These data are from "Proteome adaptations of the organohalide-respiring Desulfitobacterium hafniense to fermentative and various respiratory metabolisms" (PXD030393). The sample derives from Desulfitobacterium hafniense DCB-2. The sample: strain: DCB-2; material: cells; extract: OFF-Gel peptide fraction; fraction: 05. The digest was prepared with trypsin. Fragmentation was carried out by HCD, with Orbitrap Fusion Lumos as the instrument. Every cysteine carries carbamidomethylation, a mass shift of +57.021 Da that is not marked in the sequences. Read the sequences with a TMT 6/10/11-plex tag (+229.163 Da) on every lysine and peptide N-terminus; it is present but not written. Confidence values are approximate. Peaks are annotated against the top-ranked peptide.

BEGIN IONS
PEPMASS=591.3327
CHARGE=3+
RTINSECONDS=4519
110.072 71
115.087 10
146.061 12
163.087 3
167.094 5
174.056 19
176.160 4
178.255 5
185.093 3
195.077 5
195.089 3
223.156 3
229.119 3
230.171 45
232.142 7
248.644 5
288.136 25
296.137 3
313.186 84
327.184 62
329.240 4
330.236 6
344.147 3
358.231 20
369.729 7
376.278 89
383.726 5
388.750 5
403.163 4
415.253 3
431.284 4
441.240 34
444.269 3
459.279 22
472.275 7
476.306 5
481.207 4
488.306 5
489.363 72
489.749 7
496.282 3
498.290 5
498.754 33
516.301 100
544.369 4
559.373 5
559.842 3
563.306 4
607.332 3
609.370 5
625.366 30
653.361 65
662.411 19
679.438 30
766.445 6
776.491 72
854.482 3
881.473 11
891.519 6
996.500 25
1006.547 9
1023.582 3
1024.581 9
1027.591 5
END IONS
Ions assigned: 376.278 [y1] | 489.363 [y2] | 679.438 [y3] | 776.491 [y4] | 388.750 [y4 2+] | 891.519 [y5] | 1006.547 [y6] | 358.231 [b1] | 459.279 [b2] | 516.301 [b3] | 653.361 [b4] | 327.184 [b4 2+] | 766.445 [b5] | 383.726 [b5 2+] | 881.473 [b6] | 441.240 [b6 2+] | 996.500 [b7] | 498.754 [b7 2+] | 662.411 [y3-NH3] | 498.290 [b3-H2O] | 489.749 [b7-H2O 2+] | 330.236 [a1] | 431.284 [a2] | 488.306 [a3] | 625.366 [a4] | 167.094 [internal GH-CO] | 195.089 [internal GH] | 229.119 [internal ID] | 288.136 [internal PW(kyn)] | 296.137 [internal TGH] | 344.147 [internal IDD] | 403.163 [internal DPW(kyn)] | 481.207 [internal HIDD] | 110.072 [immonium H] | 230.171 [cleaved tag]
Proposed peptide: QTGHIDDPW(kyn)IK
Conf.: 90%
Mods: oxidation to kynurenine on W9
Elemental formula: C74[13C]8H128N18[15N]2O23
Calculated monoisotopic mass: 1770.9670 Da
Mass error: +5.2 ppm
Bond coverage: 10 of 10
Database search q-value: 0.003
Protein's organism: Desulfitobacterium hafniense
Neutral mass: 1770.976 Da
Stretches of unproven order: none